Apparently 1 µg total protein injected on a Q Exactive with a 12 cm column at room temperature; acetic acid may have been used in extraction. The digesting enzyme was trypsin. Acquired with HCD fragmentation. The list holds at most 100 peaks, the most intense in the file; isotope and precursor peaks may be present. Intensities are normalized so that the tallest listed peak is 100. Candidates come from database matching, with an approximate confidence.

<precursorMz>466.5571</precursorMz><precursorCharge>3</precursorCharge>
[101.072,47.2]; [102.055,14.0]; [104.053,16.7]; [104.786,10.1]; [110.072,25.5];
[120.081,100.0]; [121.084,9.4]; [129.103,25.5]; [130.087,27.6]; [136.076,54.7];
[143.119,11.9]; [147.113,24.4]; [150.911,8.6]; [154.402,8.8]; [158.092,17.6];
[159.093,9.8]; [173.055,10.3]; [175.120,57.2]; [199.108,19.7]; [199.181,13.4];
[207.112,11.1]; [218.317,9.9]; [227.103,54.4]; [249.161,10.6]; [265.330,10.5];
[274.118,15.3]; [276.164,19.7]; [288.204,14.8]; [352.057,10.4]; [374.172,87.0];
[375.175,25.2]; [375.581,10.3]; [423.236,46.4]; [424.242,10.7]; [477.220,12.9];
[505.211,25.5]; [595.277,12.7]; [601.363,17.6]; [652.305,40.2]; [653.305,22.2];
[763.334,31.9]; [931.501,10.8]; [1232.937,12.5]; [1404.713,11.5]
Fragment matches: y1 +R = 175.120, y2 +T = 276.164, y3 +F = 423.236, y5 +GD = 595.277, y6 +G = 652.305, b2 +PE = 227.103, b3 +F = 374.172, b4 +M = 505.211, y1-NH3 = 158.092, y7-NH3 = 763.334, a2 = 199.108, a4 = 477.220, int. GD = 173.055, imm Q = 101.072, imm E = 102.055, imm M = 104.053, imm F = 120.081, imm F isotope = 121.084, b3 isotope = 375.175, y3 isotope = 424.242, y6 isotope = 653.305
Candidates, best first: {"PEFMIQGGDFTR": "99%"}
Monoisotopic mass: 1396.6445 Da; Mass error: +3.5 ppm; Intensity explained: 65%; Backbone bonds with an ion: 8 of 11; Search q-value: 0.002; Cleavage: one end was not made by the enzyme; Residues whose order the peaks leave open: P1-E2, I5-Q6, G8-D9